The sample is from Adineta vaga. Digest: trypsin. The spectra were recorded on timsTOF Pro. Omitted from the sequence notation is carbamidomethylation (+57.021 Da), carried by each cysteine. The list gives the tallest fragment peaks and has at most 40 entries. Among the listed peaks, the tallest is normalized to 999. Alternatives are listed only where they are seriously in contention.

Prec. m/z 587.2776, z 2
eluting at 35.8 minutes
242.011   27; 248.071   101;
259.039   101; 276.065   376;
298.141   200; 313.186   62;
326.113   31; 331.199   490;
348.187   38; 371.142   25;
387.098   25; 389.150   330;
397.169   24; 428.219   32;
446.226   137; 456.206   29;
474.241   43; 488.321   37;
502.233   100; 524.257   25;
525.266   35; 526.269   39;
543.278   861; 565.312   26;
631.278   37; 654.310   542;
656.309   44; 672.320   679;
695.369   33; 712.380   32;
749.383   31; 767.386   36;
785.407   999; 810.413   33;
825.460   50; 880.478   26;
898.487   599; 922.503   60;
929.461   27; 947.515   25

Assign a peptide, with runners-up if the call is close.
DCLLEPDPSK
ID confidence: 99%

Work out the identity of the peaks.
785.407 [y7], 543.278 [y5], 672.320 [y6], 898.487 [y8], 654.310 [y6-18], 331.199 [y3], 276.065 [b2], 389.150 [b3], 446.226 [y4], 248.071 [a2], 502.233 [b4], 313.186 [y3-18], 474.241 [a4], 631.278 [b5], 525.266 [y5-18], 428.219 [y4-18], 880.478 [y8-18], 371.142 [b3-18]

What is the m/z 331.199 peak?
The m/z 331.199 peak is y3, meaning the last 3 residues (PSK), charge 1+.

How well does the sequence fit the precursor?
Against the calculated m/z of 587.2764, the error is +2.0 ppm.